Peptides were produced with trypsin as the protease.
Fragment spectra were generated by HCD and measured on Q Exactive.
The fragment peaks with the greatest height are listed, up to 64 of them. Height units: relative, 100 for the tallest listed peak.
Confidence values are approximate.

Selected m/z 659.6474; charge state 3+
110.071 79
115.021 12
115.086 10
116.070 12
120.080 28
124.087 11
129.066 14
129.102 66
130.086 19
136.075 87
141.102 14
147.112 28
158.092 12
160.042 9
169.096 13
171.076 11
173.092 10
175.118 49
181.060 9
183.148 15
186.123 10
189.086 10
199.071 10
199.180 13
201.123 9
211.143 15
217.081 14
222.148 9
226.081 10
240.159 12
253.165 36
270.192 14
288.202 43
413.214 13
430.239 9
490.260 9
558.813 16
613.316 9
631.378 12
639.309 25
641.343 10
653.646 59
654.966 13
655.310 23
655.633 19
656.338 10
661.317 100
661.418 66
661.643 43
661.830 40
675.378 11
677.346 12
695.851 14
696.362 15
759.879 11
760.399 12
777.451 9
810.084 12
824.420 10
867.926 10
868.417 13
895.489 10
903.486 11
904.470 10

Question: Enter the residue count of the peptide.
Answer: Length: 16 residues.

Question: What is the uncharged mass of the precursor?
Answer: The expression (m/z − 1.00728) × 3 evaluates to 1975.920 Da.

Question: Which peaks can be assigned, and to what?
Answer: 175.118 is y1, 288.202 is y2, 490.260 is y4, 675.378 is y5, 903.486 is y7, 639.309 is y10^2, 695.851 is y11^2, 759.879 is y12^2, 158.092 is y1-NH3, 270.192 is y2-H2O, 226.081 is b2-NH3, 653.646 is precursor-H2O^3

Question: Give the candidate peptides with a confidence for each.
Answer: QNSEQIDMQDIK[Carbamidomethyl]SDLR
Reliability: 0.85
Other contenders: something unlisted (0.15)

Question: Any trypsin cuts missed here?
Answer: There are none.

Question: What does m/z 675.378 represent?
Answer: The ion at m/z 675.378 is y5, corresponding to the last 5 residues (KSDLR), charge 1+.